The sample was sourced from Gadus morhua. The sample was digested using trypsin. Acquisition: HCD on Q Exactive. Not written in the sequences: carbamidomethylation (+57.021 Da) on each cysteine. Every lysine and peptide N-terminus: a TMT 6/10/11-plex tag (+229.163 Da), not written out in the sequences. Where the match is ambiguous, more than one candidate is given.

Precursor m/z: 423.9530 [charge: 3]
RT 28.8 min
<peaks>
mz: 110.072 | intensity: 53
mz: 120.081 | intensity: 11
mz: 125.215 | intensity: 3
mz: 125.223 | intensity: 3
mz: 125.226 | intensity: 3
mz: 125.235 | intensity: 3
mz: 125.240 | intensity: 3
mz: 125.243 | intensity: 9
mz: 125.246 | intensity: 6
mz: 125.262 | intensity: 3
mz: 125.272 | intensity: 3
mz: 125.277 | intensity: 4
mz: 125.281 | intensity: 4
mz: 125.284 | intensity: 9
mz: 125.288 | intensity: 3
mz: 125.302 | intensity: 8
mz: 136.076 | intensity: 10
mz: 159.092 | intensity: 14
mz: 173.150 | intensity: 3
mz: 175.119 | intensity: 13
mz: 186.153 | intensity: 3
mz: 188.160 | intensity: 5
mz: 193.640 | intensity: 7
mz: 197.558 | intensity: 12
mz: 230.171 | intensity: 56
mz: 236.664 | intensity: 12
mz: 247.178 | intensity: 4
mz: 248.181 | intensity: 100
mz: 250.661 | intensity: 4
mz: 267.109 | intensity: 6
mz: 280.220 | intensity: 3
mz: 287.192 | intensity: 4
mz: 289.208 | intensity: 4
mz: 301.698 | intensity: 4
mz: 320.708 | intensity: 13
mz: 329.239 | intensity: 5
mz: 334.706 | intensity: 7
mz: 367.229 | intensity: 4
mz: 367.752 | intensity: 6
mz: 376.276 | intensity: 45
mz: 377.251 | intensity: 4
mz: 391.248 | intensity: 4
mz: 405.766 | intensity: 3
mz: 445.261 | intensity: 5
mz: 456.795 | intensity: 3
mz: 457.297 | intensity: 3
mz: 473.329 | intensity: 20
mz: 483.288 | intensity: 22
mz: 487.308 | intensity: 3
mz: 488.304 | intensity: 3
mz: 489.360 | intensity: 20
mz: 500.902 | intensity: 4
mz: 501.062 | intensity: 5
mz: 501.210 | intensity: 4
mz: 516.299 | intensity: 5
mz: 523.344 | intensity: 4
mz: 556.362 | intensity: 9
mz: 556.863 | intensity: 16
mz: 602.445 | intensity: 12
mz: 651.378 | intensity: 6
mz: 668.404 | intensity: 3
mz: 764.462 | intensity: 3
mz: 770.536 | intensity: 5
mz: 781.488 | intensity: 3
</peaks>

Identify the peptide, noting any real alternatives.
RNPALLK
Reliability: secure, 98%

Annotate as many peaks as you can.
193.64,b1++
230.17,tag ion
250.66,b2++
334.71,b4++
376.28,y1+
391.25,b5++
483.29,b2-NH3+
489.36,y2+
602.45,y3+
651.38,b4-NH3+
668.40,b4+
764.46,b5-NH3+
770.54,y5+
781.49,b5+

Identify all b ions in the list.
b1, b2, b4 and b5.

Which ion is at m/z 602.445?
m/z 602.445 is assigned as y3+, that is, the last 3 residues (LLK), charge 1+.

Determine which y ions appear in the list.
y1, y2, y3 and y5.